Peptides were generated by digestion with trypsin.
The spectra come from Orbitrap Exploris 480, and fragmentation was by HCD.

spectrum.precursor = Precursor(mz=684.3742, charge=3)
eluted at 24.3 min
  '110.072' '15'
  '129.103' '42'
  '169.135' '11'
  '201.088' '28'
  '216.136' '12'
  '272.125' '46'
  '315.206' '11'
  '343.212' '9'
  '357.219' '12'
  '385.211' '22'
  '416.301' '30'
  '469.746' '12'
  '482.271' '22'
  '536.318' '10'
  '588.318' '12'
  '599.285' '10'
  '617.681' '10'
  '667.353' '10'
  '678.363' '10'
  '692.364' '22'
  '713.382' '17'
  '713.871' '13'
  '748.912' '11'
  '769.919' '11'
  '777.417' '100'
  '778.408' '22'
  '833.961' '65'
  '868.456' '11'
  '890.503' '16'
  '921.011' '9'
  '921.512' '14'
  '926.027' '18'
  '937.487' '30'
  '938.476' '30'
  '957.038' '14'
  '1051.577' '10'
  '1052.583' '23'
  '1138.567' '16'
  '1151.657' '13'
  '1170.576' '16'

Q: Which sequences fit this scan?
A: {"AEALIGIAHPDFREDLRK": "firm, 99%"}

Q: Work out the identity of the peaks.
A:
110.072: imm. H
129.103: y1-H2O
201.088: b2
272.125: b3
385.211: b4
416.301: y3
482.271: y7 2+
588.318: y9 2+
617.681: y16 3+
692.364: y11 2+
748.912: y12 2+
777.417: y13 2+
833.961: y14 2+
890.503: y15 2+
926.027: y16 2+